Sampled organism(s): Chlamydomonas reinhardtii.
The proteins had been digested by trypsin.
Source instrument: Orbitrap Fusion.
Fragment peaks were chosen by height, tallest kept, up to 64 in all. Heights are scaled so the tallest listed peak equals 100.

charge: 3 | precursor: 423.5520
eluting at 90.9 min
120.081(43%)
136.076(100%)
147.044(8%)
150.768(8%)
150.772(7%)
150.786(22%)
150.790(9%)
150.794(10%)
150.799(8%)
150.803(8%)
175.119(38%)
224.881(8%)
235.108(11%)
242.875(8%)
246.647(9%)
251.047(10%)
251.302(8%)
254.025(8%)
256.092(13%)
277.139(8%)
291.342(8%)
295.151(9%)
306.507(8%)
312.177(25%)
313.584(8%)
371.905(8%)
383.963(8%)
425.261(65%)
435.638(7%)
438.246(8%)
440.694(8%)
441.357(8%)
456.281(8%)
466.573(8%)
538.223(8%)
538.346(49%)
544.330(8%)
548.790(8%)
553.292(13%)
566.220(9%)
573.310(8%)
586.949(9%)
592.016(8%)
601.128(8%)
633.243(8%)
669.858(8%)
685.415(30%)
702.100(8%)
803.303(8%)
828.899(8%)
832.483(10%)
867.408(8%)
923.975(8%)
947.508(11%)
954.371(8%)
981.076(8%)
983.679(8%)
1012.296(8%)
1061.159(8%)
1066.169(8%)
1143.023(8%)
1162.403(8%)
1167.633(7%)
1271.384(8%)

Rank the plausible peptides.
1) YGTDFFILHR	99%

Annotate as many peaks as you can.
175.119 [y1]; 312.177 [y2]; 425.261 [y3]; 538.346 [y4]; 685.415 [y5]; 832.483 [y6]; 947.508 [y7]; 553.292 [y9^2]; 295.151 [y2-NH3]; 566.220 [b5-H2O]; 120.081 [imm F]; 136.076 [imm Y]

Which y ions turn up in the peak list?
y1, y2, y3, y4, y5, y6, y7 and y9.

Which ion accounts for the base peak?
m/z: 136.076 | Ion: imm Y | Description: the immonium ion of tyrosine

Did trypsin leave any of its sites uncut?
None.